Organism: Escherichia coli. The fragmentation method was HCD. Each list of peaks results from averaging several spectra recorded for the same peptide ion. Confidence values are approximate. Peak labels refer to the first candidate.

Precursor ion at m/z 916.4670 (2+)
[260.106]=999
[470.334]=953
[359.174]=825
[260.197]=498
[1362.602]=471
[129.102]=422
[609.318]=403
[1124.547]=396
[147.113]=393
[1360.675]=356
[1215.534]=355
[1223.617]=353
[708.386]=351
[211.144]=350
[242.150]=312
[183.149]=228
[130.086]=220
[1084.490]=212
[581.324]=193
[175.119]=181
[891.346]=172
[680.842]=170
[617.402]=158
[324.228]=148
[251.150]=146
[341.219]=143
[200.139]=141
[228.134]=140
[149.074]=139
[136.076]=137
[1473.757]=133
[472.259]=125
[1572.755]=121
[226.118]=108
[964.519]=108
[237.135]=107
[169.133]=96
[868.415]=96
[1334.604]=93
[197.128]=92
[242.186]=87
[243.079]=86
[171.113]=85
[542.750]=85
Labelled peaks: 147.113 y1, 260.197 y2, 470.334 y4, 617.402 y5, 964.519 y8, 1124.547 y9, 1223.617 y10, 1360.675 y11, 680.842 y11^2, 1473.757 y12, 260.106 b2, 359.174 b3, 472.259 b4, 609.318 b5, 708.386 b6, 868.415 b7, 1084.490 b9, 542.750 b9^2, 1215.534 b10, 1362.602 b11, 129.102 y1-H2O, 130.086 y1-NH3, 242.186 y2-H2O, 243.079 b2-NH3, 581.324 a5, 1334.604 a11, 183.149 int. PL-CO, 200.139 int. QV-CO, 211.144 int. PL, 228.134 int. QV, 237.135 int. HV, 251.150 int. LH, 324.228 int. PLL, 341.219 int. QVL
Top hit: MQVLHVC[+57.0215]SEMFPLLK, near certain, 99%
Chemical formula: C82H134N20O21S3 | Calculated monoisotopic mass: 1830.9195 Da | Protein match: Glycogen synthase (glgA, P0A6U8)